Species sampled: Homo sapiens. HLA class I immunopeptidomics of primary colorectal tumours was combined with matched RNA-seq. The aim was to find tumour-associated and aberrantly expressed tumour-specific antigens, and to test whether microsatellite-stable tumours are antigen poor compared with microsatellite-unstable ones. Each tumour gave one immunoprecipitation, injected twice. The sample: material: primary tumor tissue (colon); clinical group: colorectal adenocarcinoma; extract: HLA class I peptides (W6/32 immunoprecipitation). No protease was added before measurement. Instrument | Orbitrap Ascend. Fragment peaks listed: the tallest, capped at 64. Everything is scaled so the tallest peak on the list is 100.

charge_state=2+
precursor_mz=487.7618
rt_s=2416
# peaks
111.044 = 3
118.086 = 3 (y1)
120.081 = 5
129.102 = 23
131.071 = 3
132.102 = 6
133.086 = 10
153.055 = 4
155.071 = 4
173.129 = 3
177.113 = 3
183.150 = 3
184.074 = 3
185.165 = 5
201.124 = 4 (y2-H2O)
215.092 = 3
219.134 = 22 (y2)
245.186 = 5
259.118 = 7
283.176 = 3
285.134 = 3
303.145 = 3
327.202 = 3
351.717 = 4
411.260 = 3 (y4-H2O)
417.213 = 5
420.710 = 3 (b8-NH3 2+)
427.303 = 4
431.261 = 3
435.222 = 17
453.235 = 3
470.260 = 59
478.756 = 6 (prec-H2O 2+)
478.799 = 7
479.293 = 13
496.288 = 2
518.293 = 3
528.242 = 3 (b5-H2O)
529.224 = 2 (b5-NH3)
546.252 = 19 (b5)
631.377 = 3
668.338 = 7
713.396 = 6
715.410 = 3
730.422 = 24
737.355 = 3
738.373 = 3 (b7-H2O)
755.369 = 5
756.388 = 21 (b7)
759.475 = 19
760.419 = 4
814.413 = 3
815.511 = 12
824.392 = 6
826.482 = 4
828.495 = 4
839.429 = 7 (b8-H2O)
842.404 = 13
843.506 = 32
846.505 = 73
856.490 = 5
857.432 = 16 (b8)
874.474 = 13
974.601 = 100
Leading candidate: KSSDQPLTV
Estimated probability: 90%
Mods: none
Calculated mass: 973.5080 Da
Error: +1.0 ppm
Bonds covered: 3 of 8
Source protein: Targeting protein for Xklp2 (TPX2, Q9ULW0)
Measured neutral mass: 973.509 Da